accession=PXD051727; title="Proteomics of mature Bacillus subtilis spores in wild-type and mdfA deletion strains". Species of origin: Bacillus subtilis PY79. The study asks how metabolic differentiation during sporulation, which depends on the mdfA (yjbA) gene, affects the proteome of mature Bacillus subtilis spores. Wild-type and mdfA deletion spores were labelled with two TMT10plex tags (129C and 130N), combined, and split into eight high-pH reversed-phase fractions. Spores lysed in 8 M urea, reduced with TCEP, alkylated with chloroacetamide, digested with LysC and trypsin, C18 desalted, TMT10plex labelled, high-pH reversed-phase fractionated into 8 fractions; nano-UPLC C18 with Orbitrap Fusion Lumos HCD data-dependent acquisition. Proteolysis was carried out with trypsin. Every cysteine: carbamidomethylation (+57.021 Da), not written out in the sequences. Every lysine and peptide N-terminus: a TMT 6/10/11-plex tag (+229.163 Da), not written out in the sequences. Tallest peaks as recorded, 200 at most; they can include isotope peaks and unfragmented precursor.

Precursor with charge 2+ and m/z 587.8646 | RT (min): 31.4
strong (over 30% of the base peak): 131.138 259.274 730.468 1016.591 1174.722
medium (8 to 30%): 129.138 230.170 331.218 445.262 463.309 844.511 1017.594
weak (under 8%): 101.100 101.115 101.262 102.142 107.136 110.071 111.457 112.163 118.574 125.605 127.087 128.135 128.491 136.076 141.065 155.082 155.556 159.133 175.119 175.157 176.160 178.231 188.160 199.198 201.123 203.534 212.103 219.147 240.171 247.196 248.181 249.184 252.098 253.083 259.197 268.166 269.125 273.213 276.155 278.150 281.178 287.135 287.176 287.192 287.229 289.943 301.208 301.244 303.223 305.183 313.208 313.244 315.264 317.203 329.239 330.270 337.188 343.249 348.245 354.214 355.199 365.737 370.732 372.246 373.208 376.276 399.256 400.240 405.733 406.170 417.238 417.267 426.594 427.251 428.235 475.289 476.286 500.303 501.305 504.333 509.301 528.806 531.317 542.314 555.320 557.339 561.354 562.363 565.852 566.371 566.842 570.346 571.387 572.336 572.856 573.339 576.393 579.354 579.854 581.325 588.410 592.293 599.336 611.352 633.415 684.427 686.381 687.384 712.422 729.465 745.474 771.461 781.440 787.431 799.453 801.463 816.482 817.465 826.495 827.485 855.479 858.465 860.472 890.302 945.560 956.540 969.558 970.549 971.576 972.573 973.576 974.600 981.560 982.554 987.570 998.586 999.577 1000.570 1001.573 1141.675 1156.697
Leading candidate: TNPGLSK
Confidence in the match: very high, 99%
Mods: only the fixed ones
Theoretical neutral mass: 1173.7123 Da
Precursor error: +2.0 ppm
Matched intensity: 58%
Cleavages seen: 6 of 6
Source protein: General stress protein 16U (yceD, P80875)
Precursor neutral mass: 1173.715 Da
Residues whose order the peaks leave open: none
Fragment ions:
- tag reporter, 128.135
- tag reporter, 129.138
- tag reporter, 131.138
- cleaved tag, 230.170
- int. PGL, 268.166
- int. NPG, 269.125
- a1, 303.223
- b1, 331.218
- int. PGLS, 355.199
- y5^2+, 365.737
- y1, 376.276
- a2, 417.267
- b2-H2O, 427.251
- b2-NH3, 428.235
- b2, 445.262
- y2, 463.309
- b3, 542.314
- y3, 576.393
- parent-NH3^2+, 579.354
- parent-NH3^2+ isotope, 579.854
- b4-H2O, 581.325
- b4, 599.336
- y4, 633.415
- a5, 684.427
- b5, 712.422
- y5, 730.468
- a6, 771.461
- b6-H2O, 781.440
- b6, 799.453
- y6-H2O, 826.495
- y6-NH3, 827.485
- y6, 844.511
- parent, 1174.722